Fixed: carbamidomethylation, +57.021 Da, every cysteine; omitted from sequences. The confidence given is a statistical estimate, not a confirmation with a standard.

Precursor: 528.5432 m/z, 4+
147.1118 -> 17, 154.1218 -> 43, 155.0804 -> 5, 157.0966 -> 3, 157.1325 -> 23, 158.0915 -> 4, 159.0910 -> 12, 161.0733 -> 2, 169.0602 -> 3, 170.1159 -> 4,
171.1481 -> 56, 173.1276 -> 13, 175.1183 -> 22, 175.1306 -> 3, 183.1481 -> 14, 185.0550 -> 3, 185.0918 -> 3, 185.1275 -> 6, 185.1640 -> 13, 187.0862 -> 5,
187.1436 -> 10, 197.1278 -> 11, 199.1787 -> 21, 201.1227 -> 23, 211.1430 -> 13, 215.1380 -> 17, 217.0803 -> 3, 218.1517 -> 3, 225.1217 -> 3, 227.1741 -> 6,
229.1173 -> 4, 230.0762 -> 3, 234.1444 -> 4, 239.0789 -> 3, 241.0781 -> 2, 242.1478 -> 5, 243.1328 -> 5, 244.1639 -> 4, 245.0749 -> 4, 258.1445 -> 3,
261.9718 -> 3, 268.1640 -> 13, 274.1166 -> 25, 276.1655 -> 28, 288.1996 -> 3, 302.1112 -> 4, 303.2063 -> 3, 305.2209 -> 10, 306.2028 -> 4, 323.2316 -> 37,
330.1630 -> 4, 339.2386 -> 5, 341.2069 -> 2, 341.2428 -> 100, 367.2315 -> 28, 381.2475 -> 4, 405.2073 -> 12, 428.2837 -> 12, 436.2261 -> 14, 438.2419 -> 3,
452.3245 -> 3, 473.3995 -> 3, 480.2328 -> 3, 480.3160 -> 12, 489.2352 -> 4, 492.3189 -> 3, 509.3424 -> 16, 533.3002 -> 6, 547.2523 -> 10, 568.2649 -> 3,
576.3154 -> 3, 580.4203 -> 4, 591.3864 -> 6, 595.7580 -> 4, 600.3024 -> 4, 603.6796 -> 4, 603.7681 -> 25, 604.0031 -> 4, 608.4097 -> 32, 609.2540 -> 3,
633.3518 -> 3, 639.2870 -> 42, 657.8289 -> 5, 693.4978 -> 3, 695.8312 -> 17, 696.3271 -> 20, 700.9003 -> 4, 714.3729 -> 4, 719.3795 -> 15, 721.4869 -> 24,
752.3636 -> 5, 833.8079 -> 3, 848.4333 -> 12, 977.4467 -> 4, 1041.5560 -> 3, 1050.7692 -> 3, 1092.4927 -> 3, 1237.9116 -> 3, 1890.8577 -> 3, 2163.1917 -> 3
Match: KLPLGVLLANDEEWKETR (confidence 99%)
Modifications: none; Elemental formula: C95H155N25O29; Error: +0.7 ppm; Matched intensity: 36%; Backbone bonds with an ion: 15 of 17; From protein: Cytochrome P450 (TRIADDRAFT_53411, B3RP56); Residues: 113-130
What each peak is: 639.2870 -> y10^2, 608.4097 -> b6, 276.1655 -> y2, 367.2315 -> PLGV internal, 603.7681 -> y9^2, 721.4869 -> b7, 175.1183 -> y1, 696.3271 -> y11^2 isotope, 695.8312 -> y11^2, 509.3424 -> b5, 719.3795 -> y5, 268.1640 -> PLG internal, 480.3160 -> PLGVL internal, 405.2073 -> y3, 848.4333 -> y6, 159.0910 -> imm(W), 591.3864 -> b6-17, 533.3002 -> y4, 752.3636 -> y12^2, 339.2386 -> b3, 489.2352 -> y7^2, 381.2475 -> LPLG internal, 158.0915 -> y1-17, 693.4978 -> a7, 218.1517 -> b4-17^2, 1092.4927 -> y8, 452.3245 -> b4, 480.2328 -> y7-18^2, 492.3189 -> b5-17

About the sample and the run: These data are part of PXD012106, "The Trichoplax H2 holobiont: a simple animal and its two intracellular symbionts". The sample analysed here came from Trichoplax sp. H2. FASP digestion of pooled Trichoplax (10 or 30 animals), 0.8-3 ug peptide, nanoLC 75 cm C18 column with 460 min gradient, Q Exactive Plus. Sample details: material: whole animals. The enzyme used for digestion was trypsin. The fragmentation method was HCD.